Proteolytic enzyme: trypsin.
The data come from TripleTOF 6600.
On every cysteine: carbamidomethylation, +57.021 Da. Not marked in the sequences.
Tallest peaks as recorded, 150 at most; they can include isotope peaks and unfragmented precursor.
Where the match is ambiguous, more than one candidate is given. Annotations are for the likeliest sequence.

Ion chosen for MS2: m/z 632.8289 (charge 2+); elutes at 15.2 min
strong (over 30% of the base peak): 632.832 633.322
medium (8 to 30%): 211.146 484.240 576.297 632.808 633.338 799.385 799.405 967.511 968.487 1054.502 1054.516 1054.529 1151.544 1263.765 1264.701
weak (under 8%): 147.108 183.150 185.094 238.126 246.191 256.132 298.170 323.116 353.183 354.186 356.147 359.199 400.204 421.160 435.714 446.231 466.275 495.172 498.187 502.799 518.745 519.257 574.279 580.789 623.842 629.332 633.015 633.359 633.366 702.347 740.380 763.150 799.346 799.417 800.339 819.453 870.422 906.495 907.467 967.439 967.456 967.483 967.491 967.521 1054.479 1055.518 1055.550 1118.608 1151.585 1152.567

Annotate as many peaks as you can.
y(3) +PDK = 359.199 | y(4) +S = 446.231 | y(5) +Q = 574.279 | y(6) +Q = 702.347 | y(7) +P = 799.385 | y(7)²⁺ = 400.204 | y(8) +A = 870.422 | y(8)²⁺ = 435.714 | y(9) +P = 967.483 | y(9)²⁺ = 484.240 | y(10) +S = 1054.516 | y(11) +P = 1151.585 | y(11)²⁺ = 576.297 | b(2) +LP = 211.146 | b(3) +S = 298.170 | b(5) +PA = 466.275 | b(8) +PQQ = 819.453 | y(10)-NH3²⁺ = 519.257 | a(2) = 183.150 | p²⁺ = 632.832 | SPA internal = 256.132 | PSPA internal = 353.183 | p²⁺ M+1 = 633.338 | y(10) M+1 = 1055.518

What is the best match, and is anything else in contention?
LPSPAPQQSPDK, 99%

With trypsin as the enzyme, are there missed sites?
Missed sites: 0.

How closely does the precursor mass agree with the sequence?
The m/z should be 632.8302 in theory, so the error is -2.1 ppm.